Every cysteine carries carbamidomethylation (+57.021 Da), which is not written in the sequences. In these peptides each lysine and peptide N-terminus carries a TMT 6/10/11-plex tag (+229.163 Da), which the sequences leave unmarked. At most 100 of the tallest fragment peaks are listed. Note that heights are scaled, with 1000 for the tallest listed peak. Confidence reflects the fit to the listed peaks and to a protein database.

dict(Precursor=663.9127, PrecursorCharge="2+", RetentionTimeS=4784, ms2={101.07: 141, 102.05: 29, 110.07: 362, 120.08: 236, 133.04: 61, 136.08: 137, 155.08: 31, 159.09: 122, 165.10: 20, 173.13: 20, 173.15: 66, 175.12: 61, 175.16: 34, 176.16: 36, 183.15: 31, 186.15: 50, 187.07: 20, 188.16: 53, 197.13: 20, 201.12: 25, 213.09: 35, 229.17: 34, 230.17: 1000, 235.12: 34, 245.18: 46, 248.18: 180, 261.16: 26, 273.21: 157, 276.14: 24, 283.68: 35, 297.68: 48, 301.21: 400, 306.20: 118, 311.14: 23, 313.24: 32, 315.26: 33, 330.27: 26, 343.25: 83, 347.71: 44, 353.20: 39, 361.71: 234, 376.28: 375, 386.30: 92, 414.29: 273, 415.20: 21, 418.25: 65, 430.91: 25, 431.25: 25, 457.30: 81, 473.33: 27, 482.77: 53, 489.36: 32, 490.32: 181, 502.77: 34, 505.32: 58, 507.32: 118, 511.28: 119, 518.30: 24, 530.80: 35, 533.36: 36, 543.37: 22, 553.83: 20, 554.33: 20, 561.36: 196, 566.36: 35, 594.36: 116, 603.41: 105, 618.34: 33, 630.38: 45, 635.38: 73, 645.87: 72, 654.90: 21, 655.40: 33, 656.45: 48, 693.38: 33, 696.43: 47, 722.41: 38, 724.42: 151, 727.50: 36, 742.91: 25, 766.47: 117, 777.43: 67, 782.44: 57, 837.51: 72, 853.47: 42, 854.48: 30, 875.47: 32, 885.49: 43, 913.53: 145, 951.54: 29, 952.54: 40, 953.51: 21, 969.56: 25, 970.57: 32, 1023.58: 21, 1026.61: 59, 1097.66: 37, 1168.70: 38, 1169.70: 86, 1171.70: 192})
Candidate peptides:
#1 AIFYINK 99%
Elemental formula: C59[13C]8H105N11[15N]2O14
Monoisotopic mass: 1325.8113 Da
Explained intensity: 47%
Backbone bonds with an ion: 6 of 6
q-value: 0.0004
Order not fixed by the main ion series: none
Interpreted peaks: {"intact tag": 230.17, "b1": 301.21, "y1": 376.28, "b2": 414.29, "F immonium": 120.08, "b3": 561.36, "y2": 490.32, "a1": 273.21, "b4": 724.42, "y5": 913.53, "Y immonium": 136.08, "y4": 766.47, "y3": 603.41, "a2": 386.30, "b5": 837.51, "y6": 1026.61, "a4": 696.43, "a3": 533.36, "precursor-NH3²⁺": 655.40, "b6": 951.54}
Apparently also in the isolation window: LNHQLEGLAFQMK, 3+, precursor 663.04. Ions: b2 457.30, y2 507.32, b3 594.36, y3 635.38, b4 722.41, y4 782.44

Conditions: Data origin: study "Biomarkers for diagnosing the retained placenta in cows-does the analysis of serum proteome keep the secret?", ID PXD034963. The biological source of the sample is Bos taurus. Proteins were proteolysed with trypsin. Instrument = Q Exactive.